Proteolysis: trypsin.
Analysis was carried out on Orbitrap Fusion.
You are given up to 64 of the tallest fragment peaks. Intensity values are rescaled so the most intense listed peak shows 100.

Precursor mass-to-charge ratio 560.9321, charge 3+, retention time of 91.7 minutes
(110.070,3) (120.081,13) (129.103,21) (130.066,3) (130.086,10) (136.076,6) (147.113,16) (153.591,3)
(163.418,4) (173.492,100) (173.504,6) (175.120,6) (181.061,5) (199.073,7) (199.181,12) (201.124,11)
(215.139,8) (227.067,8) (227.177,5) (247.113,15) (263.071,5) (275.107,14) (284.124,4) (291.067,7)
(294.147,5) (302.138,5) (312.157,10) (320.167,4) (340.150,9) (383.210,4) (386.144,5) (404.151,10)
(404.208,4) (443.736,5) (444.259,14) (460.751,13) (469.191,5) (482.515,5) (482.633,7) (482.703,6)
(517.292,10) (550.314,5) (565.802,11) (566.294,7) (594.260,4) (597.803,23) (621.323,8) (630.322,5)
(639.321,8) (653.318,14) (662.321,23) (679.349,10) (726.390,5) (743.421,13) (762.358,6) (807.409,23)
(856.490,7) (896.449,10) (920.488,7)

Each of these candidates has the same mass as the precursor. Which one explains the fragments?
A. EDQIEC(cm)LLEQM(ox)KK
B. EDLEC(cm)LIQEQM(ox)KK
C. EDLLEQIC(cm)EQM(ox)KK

The answer is B, EDLEC(cm)LIQEQM(ox)KK.

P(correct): 0.99
Assignments:
129.103	y1-18
130.086	y1-17
147.113	y1
227.067	b2-18
340.150	b3-18
386.144	int(LEC(cm)-18)
404.151	int(LEC(cm))
404.208	y6^2+
460.751	y7^2+
469.191	b4-18
517.292	y8^2+
565.802	y9-64^2+
597.803	y9^2+
630.322	y10-64^2+
653.318	y10-18^2+
662.321	y10^2+
679.349	y5
807.409	y6
856.490	y7-64
920.488	y7